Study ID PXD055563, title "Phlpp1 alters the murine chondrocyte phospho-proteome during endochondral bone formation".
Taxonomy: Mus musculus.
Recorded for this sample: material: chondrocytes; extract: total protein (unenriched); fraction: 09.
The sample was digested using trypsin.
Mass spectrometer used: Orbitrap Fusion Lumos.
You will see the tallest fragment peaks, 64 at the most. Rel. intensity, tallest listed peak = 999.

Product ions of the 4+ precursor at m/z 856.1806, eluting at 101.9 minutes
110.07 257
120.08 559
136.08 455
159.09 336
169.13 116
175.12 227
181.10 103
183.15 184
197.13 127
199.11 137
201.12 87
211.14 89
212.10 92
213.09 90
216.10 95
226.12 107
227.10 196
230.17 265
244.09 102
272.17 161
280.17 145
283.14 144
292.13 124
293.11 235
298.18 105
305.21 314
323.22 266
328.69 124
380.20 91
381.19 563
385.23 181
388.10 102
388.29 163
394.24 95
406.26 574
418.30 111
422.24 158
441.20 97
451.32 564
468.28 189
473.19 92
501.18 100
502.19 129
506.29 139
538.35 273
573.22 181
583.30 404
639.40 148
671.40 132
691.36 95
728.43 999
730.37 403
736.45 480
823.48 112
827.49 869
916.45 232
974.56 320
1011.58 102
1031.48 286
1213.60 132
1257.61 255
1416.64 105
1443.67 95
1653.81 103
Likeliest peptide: (tmtpro)-YDFWDQQEPVTVAPEVDTSSSPTSK(tmtpro)
How sure: good
Chemical formula: C140[13C]14H231N31[15N]4O52
Calculated monoisotopic mass: 3420.6858 Da
Precursor mass error: +2.2 ppm
Backbone bonds with an ion: 11 of 24
Protein match: Kinesin family member 13B (Kif13b, A0A286YCV9)
Protein's organism: Mus musculus
Neutral mass: 3420.693 Da
Assigned peaks:
110.07 257 ?
120.08 559 imm. F
136.08 455 imm. Y
159.09 336 imm. W
169.13 116 ?
175.12 227 ?
181.10 103 ?
183.15 184 ?
197.13 127 ?
199.11 137 ?
201.12 87 ?
211.14 89 ?
212.10 92 ?
213.09 90 ?
216.10 95 ?
226.12 107 ?
227.10 196 ?
230.17 265 ?
244.09 102 ?
272.17 161 ?
280.17 145 internal PVT-H2O
283.14 144 ?
292.13 124 ?
293.11 235 ?
298.18 105 internal PVT
305.21 314 whole tag
323.22 266 ?
328.69 124 ?
380.20 91 ?
381.19 563 ?
385.23 181 ?
388.10 102 ?
388.29 163 ?
394.24 95 ?
406.26 574 ?
418.30 111 ?
422.24 158 ?
441.20 97 internal PEVD
451.32 564 y1
468.28 189 b1
473.19 92 ?
501.18 100 ?
502.19 129 ?
506.29 139 ?
538.35 273 y2
573.22 181 ?
583.30 404 b2
639.40 148 y3
671.40 132 ?
691.36 95 ?
728.43 999 ?
730.37 403 b3
736.45 480 y4
823.48 112 y5
827.49 869 ?
916.45 232 b4
974.56 320 ?
1011.58 102 ?
1031.48 286 b5
1213.60 132 ?
1257.61 255 ?
1416.64 105 b8
1443.67 95 ?
1653.81 103 ?